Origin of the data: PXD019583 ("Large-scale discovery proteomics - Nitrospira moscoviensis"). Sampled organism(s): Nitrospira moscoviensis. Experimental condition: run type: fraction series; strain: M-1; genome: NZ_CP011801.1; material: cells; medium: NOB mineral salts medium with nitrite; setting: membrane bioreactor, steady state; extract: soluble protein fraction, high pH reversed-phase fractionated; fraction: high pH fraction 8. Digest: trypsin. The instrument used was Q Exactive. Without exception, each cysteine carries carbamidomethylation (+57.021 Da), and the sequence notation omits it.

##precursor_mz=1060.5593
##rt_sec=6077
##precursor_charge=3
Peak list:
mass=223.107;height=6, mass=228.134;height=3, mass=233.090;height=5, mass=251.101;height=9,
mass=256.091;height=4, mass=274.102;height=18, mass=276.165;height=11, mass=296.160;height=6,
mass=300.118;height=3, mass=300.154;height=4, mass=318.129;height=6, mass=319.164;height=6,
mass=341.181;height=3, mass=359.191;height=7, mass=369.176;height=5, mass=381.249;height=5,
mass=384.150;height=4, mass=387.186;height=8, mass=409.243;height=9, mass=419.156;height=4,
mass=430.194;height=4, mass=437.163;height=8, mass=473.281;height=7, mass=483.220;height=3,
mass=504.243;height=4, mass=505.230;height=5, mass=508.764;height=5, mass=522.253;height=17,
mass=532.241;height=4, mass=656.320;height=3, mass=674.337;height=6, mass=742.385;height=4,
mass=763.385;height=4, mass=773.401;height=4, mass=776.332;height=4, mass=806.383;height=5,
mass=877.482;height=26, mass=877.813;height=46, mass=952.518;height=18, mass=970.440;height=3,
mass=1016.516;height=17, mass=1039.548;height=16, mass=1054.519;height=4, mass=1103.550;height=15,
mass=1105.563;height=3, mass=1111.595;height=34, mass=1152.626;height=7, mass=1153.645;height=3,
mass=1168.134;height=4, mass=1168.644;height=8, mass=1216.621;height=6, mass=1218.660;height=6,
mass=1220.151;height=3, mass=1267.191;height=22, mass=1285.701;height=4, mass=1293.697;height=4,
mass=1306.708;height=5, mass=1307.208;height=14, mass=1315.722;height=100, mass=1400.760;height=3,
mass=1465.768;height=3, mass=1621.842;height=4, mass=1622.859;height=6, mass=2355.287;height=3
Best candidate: YSEGLPPTLPAYLRPLPFLYQSTGIETR - fairly high, 90%
Modifications: none
Chemical formula: C149H227N35O42
Error: -4.5 ppm
Intensity explained: 53%
Backbone bonds with an ion: 12 of 27
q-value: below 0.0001
Protein match: Type III restriction protein res subunit (NITMOv2_1883, A0A0K2GBH7)
Location: 84-111
Measured neutral mass: 3178.656 Da
Residues whose order the peaks leave open: Y1-S2, P10-R14, P15-L19, Y20-Q21, S22-E26, T27-R28
Annotation:
a2: 223.107
b2-18: 233.090
b2: 251.101
int(SEG-18): 256.091
int(SEG): 274.102
y2: 276.165
int(PPT): 296.160
int(EGL): 300.154
int(STGI): 359.191
int(SEGL): 387.186
int(LPPT): 409.243
b4-18: 419.156
b4: 437.163
b5-18: 532.241
y7: 763.385
y9: 1054.519
y19(2+): 1111.595
y20(2+): 1168.134
y20(2+) M+1: 1168.644
y21(2+): 1218.660
y22(2+): 1267.191
y23-18(2+): 1306.708
y23-17(2+): 1307.208
y23(2+): 1315.722
y25(2+): 1400.760
y14: 1621.842
y14 M+1: 1622.859